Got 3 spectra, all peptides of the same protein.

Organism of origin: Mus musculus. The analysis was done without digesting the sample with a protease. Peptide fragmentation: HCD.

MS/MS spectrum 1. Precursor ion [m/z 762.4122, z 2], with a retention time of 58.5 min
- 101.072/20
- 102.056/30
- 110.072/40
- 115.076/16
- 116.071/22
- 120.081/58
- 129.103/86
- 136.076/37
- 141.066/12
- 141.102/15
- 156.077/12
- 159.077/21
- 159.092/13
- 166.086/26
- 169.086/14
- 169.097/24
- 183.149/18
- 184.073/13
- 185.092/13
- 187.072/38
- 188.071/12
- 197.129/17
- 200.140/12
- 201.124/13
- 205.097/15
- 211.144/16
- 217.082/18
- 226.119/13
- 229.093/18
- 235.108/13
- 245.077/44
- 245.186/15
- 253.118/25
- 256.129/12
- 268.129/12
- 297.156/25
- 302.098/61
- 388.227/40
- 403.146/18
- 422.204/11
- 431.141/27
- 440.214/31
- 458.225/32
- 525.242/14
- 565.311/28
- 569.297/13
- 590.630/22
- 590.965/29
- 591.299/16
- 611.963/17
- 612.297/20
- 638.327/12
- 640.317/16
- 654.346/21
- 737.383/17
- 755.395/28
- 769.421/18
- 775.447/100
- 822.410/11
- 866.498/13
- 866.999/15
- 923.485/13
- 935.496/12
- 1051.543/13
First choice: APSTTPVTPAQNNLL, 99%
Peaks accounted for: {"b5": 458.225, "b5-H2O": 440.214, "b8": 755.395, "b2": 169.097, "b7": 654.346, "imm(Q)": 101.072, "y7": 769.421, "b8-H2O": 737.383, "y2": 245.186, "a2": 141.102, "b11": 1051.543, "b10": 923.485, "b3": 256.129}

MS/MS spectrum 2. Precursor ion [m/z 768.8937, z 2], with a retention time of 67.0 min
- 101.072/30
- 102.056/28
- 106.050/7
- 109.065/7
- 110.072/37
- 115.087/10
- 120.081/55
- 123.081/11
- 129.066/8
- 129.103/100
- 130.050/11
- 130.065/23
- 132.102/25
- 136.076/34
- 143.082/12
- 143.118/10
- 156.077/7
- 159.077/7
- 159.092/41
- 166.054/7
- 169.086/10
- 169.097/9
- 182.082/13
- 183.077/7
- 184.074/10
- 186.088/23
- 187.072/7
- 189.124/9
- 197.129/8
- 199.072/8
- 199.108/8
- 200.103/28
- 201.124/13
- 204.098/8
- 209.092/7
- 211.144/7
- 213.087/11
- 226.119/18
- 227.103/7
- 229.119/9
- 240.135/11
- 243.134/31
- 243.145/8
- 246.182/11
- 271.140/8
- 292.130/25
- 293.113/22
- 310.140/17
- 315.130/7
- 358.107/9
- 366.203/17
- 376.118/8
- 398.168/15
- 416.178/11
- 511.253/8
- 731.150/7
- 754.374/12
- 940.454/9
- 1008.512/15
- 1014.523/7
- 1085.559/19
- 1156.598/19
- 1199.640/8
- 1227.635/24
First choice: (ac)-SGQTLTDRIAAAQY, 99%
Peaks accounted for: {"imm(Y)": 136.076, "imm(Q)": 101.072, "a1": 102.056, "y2-H2O": 292.130, "b12": 1227.635, "y2-NH3": 293.113, "b11": 1156.598, "b10": 1085.559, "y2": 310.140, "b4-H2O": 398.168, "y9": 1008.512, "y1": 182.082, "b1": 130.050, "b4": 416.178, "int. AAQ": 271.140, "b5-H2O": 511.253, "a12": 1199.640, "b9": 1014.523, "a2": 159.077, "b2": 187.072, "b3": 315.130}

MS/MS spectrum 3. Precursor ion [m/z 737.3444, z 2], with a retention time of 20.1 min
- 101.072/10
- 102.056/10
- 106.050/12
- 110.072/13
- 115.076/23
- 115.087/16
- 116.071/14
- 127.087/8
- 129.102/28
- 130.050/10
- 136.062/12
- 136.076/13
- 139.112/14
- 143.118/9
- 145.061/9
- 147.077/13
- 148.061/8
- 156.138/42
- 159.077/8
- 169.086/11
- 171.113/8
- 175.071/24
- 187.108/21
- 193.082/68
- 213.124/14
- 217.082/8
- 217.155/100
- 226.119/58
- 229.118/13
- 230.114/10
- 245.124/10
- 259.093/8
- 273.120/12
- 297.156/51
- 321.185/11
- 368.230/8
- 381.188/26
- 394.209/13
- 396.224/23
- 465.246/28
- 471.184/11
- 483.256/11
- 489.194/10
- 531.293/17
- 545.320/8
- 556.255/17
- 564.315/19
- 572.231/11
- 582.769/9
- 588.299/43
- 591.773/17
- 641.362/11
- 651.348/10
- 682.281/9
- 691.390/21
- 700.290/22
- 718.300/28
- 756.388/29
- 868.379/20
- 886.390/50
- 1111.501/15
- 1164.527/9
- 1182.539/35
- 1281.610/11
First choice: GSGASETQPAPQAVSS, 99%
Peaks accounted for: {"y2": 193.082, "int. QPA": 297.156, "b10": 886.390, "y6": 588.299, "b13": 1182.539, "y8": 756.388, "b8": 718.300, "int. PAPQA": 465.246, "y2-H2O": 175.071, "int. PQAV": 396.224, "b8-H2O": 700.290, "b10-H2O": 868.379, "int. PAPQAV": 564.315, "b12": 1111.501, "int. QPAP": 394.209, "y1": 106.050, "b4": 273.120, "b14": 1281.610, "b6-H2O": 471.184, "b7-H2O": 572.231, "int. PQAVS": 483.256, "imm(Q)": 101.072, "imm(E)": 102.056, "a4": 245.124, "b6": 489.194, "b2": 145.061, "b13-H2O": 1164.527}

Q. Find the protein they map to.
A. Clathrin coat assembly protein AP180 (Snap91, Q61548).

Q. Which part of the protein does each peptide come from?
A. SGQTLTDRIAAAQY (2-15), GSGASETQPAPQAVSS (645-660), APSTTPVTPAQNNLL (677-691).

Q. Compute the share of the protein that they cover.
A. 45 of 901 residues; coverage 5%.